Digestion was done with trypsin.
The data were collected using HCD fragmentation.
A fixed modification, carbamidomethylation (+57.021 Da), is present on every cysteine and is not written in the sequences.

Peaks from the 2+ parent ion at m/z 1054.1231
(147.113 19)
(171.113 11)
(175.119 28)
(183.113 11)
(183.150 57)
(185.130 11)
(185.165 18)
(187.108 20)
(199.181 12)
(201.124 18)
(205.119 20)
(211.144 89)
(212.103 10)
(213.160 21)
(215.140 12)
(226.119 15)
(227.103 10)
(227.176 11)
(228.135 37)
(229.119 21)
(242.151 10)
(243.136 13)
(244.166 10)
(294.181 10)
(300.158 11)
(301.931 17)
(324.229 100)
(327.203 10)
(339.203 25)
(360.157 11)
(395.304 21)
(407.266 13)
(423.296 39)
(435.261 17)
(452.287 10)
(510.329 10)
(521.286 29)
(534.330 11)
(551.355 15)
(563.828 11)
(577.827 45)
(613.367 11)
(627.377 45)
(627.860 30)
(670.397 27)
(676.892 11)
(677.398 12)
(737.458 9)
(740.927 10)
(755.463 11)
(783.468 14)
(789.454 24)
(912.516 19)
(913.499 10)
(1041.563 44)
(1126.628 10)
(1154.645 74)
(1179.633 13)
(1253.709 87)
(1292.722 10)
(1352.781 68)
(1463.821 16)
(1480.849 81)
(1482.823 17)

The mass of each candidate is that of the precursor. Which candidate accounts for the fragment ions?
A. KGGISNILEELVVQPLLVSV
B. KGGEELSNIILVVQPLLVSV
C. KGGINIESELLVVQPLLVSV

A.

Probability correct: 0.99
Peak annotations:
int. GI	171.11
int. IS-H2O	183.11
int. PL-CO	183.15
int. LV-CO	185.17
y2-H2O	187.11
int. IL-CO	199.18
int. IS	201.12
y2	205.12
int. PL	211.14
int. LV	213.16
int. LE-CO	215.14
b3-NH3	226.12
int. IL	227.18
int. NI	228.14
int. LE	243.14
int. PLL	324.23
int. VVQ	327.20
b4-NH3	339.20
int. PLLV	423.30
int. QPLL	452.29
int. PLLVS	510.33
b10^2+	521.29
b11^2+	577.83
b7	670.40
b13^2+	676.89
b13^2+ iso1	677.40
y7-H2O	737.46
b14^2+	740.93
y7	755.46
b8	783.47
b15^2+	789.45
b9	912.52
b10	1041.56
b11	1154.65
b12	1253.71
b13	1352.78
b14-NH3	1463.82
b14	1480.85